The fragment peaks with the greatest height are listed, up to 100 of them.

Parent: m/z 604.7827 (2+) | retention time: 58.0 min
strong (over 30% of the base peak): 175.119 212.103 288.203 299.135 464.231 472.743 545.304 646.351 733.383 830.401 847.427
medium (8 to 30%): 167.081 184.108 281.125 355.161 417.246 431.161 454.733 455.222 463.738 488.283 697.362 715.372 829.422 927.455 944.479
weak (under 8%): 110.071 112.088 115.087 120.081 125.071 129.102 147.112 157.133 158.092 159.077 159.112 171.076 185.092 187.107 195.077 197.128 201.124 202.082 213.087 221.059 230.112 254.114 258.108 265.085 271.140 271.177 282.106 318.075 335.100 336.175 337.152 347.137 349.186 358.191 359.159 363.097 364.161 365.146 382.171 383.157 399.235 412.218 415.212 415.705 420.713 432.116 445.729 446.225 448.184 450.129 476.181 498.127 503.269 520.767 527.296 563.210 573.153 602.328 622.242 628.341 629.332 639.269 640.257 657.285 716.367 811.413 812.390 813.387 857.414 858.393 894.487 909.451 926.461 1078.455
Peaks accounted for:
m/z 175.12: y1 +R
m/z 288.20: y2 +I
m/z 417.25: y3 +E
m/z 488.28: y4 +A
m/z 545.30: y5 +G
m/z 646.35: y6 +T
m/z 733.38: y7 +S
m/z 847.43: y8 +N
m/z 944.48: y9 +P
m/z 472.74: y9(2+)
m/z 265.09: b2 +LC[Trioxidation]
m/z 476.18: b4 +PN
m/z 563.21: b5 +S
m/z 158.09: y1-NH3
m/z 271.18: y2-NH3
m/z 399.24: y3-H2O
m/z 527.30: y5-H2O
m/z 628.34: y6-H2O
m/z 715.37: y7-H2O
m/z 358.19: y7-H2O(2+)
m/z 829.42: y8-H2O
m/z 830.40: y8-NH3
m/z 415.21: y8-H2O(2+)
m/z 415.71: y8-NH3(2+)
m/z 926.46: y9-H2O
m/z 927.46: y9-NH3
m/z 463.74: y9-H2O(2+)
m/z 464.23: y9-NH3(2+)
m/z 1078.46: y10-NH3
m/z 448.18: a4
m/z 159.08: int(TG)
m/z 184.11: int(PN-CO)
m/z 202.08: int(NS)
m/z 212.10: int(PN)
m/z 230.11: int(TGA)
m/z 258.11: int(GAE)
m/z 281.13: int(PNS-H2O)
m/z 299.14: int(PNS)
m/z 359.16: int(TGAE)
m/z 363.10: int(C[Trioxidation]PN)
m/z 450.13: int(C[Trioxidation]PNS)
m/z 112.09: imm. R-NH3
Peptide candidates: {"LC[Trioxidation]PNSTGAEIR": 0.90}
Molecular formula: C47H81N15O20S
Precursor mass error: +0.5 ppm
Bonds covered: 9 of 10
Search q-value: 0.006
Protein's organism: Homo sapiens
Measured neutral mass: 1207.551 Da

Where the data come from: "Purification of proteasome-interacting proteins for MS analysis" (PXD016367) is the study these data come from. The sample was obtained from Homo sapiens. The peptides come from proteins digested with trypsin. Spectra were acquired by HCD fragmentation; the instrument was Q Exactive.